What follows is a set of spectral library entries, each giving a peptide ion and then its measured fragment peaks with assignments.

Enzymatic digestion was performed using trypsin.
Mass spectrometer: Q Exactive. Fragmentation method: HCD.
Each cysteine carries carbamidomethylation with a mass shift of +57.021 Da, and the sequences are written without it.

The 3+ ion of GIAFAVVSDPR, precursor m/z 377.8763
1. 272.171,"999" "y2"
2. 86.096,"388" "immonium L/I"
3. 143.118,"345" "a2"
4. 347.630,"280"
5. 120.081,"204" "immonium F"
6. 368.641,"204"
7. 175.119,"184" "y1"
8. 227.102,"179"
9. 147.112,"168"
10. 129.102,"145"
11. 414.270,"132"
12. 321.690,"129"
13. 348.127,"124"
14. 219.112,"119" "internal AF"
15. 130.086,"118"
16. 369.136,"117"
17. 656.397,"114"
18. 191.118,"112" "internal AF-28"
19. 84.080,"111"
20. 527.355,"97"
21. 199.108,"88"
22. 290.149,"88" "internal AFA"
23. 340.186,"85"
24. 251.121,"81"
25. 171.112,"80" "b2"
26. 230.113,"77"
27. 474.229,"76" "y4"
28. 359.123,"71"
29. 573.297,"62" "y5"
30. 268.165,"58"
31. 331.129,"57"
32. 169.097,"56"
33. 508.275,"54"
34. 432.261,"54"
35. 242.150,"53" "b3"
36. 136.075,"49"
37. 545.317,"47"
38. 347.173,"47"
39. 743.401,"44" "y7"
40. 193.138,"43"
Assignment confidence: 0.99

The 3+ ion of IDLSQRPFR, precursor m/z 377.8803
1. 509.775,"999" "y8(2+)"
2. 86.097,"818" "immonium L/I"
3. 452.261,"593" "y7(2+)"
4. 201.123,"174" "a2"
5. 395.719,"124" "y6(2+)"
6. 175.119,"88" "y1"
7. 229.118,"86" "b2"
8. 773.402,"65" "y6-17"
9. 419.239,"58" "y3"
10. 500.769,"55" "y8-18(2+)"
11. 183.113,"42"
12. 389.251,"36"
13. 96.818,"33"
14. 443.255,"32" "y7-18(2+)"
15. 157.134,"29"
16. 686.372,"26" "y5-17"
17. 352.203,"22" "y5(2+)"
18. 568.325,"21"
19. 558.314,"18" "y4-17"
20. 844.431,"17"
21. 387.206,"16" "y6-17(2+)"
22. 569.374,"16"
23. 600.308,"16"
24. 112.087,"16" "immonium R-17"
25. 730.399,"14"
26. 488.318,"13"
27. 816.435,"13"
28. 120.081,"12" "immonium F"
Assignment confidence: 0.99

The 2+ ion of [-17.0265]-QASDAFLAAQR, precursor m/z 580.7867
1. 175.119,"999" "y1"
2. 432.258,"812"
3. 440.771,"608"
4. 86.097,"563" "immonium L/I"
5. 445.250,"528" "y4"
6. 558.337,"502" "y5"
7. 987.560,"492"
8. 385.134,"397" "b4"
9. 456.171,"391" "b5"
10. 401.213,"369"
11. 96.818,"361"
12. 705.403,"357" "y6"
13. 863.508,"312"
14. 689.352,"287"
15. 120.081,"225" "immonium F"
16. 653.370,"207"
17. 745.436,"206"
18. 374.214,"176" "y3"
19. 346.125,"161"
20. 217.081,"152"
21. 112.087,"146" "immonium R-17"
22. 211.144,"144"
23. 136.075,"138"
24. 303.176,"134" "y2"
25. 480.255,"134"
26. 560.321,"132"
27. 183.149,"131"
28. 714.412,"128"
29. 1005.571,"127"
30. 183.056,"122"
31. 959.555,"117"
32. 101.071,"116" "immonium Q"
33. 233.128,"113"
34. 84.045,"112" "a1"
35. 766.455,"112"
36. 129.102,"110"
37. 540.289,"109"
38. 776.438,"106" "y7"
39. 463.302,"106"
40. 261.122,"95"
Assignment confidence: 0.99